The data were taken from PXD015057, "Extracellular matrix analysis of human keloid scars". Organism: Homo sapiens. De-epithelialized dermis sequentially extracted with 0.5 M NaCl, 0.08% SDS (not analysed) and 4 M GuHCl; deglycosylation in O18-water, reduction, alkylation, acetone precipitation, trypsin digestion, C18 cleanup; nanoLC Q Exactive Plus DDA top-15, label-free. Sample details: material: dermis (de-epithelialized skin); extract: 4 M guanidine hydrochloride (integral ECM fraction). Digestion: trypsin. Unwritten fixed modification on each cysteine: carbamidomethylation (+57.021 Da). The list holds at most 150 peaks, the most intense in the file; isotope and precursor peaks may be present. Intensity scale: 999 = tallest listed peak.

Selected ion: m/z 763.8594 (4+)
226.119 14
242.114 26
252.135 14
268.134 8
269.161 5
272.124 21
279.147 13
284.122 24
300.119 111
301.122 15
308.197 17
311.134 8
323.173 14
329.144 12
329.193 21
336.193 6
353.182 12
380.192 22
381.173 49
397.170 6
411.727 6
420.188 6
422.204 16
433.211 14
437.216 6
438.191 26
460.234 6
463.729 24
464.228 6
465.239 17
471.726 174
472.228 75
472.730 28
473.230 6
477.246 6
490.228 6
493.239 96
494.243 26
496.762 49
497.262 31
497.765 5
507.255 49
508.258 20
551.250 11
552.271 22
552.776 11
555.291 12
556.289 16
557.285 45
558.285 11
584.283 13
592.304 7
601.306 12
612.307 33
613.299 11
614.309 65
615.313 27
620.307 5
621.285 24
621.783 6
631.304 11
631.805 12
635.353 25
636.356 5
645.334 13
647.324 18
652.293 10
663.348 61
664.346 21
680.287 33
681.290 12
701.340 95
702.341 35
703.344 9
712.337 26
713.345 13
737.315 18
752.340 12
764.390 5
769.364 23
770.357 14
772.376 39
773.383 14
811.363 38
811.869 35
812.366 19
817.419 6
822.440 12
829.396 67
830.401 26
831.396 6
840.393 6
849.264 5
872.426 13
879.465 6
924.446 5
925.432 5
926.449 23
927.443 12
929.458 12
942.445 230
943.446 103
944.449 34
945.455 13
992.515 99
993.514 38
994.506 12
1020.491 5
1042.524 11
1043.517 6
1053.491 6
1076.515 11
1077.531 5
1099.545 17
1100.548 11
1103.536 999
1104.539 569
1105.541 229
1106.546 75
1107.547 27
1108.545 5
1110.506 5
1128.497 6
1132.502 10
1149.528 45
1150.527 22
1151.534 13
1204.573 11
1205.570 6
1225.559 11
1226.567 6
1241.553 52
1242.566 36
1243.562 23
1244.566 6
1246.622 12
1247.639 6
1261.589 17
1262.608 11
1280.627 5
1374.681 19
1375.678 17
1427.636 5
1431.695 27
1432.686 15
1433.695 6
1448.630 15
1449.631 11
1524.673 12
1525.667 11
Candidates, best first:
1. GLP(+15.99)GPPGAPGPQGFQGPPGEP(+15.99)GEP(+15.99)GASGPMGPR (less likely, 25%)
2. GLPGPP(+15.99)GAPGPQGFQGPPGEP(+15.99)GEP(+15.99)GASGPMGPR (less likely, 10%)
Positional isomers that this scan does not fully resolve.
Neutral mass: 3051.408 Da
Fragment annotation for the first candidate: y3 +GPR 329.19, y4 +M 460.23, y5 +P 557.29, y5^2 279.15, y6 +G 614.31, y7 +S 701.34, y8 +A 772.38, y9 +G 829.40, y10 +P(+15.99) 942.45, y10^2 471.73, y13 +P(+15.99)GE 1241.55, y13^2 621.29, y16 +PGE 1524.67, y17^2 +P 811.36, b7 592.30, b8 +A 663.35, b10 +PG 817.42, b12 +PQ 1042.52, b13 +G 1099.55, b14 +F 1246.62, b15 +Q 1374.68, b16 +G 1431.70, y12-H2O 1110.51, b4-H2O 323.17, b8-H2O 645.33, a8 635.35, int. PGA 226.12, int. P(+15.99)GA 242.11, int. GPP 252.14, int. PGE 284.12, int. GEP(+15.99) 300.12, int. P(+15.99)GAS 329.14, int. PGPQ 380.19, int. PGEP(+15.99) 397.17, int. P(+15.99)GPPG 422.20, int. PGPQG 437.22, int. PPGAPG 477.25, int. P(+15.99)GPPGA 493.24, int. PGPQGF 584.28, int. GEP(+15.99) M+1 301.12, y10^2 M+1 472.23, y10^2 M+2 472.73, y10^2 M+3 473.23, int. P(+15.99)GPPGA M+1 494.24, y5 M+1 558.29, y6 M+1 615.31, y13^2 M+1 621.78, a8 M+1 636.36, b8 M+1 664.35, y7 M+1 702.34, y7 M+2 703.34, y8 M+1 773.38, y17^2 M+1 811.87, y17^2 M+2 812.37, y9 M+1 830.40, y10 M+1 943.45, y10 M+2 944.45, y10 M+3 945.46, b13 M+1 1100.55, y13 M+1 1242.57, y13 M+2 1243.56, y13 M+3 1244.57, b15 M+1 1375.68, y16 M+1 1525.67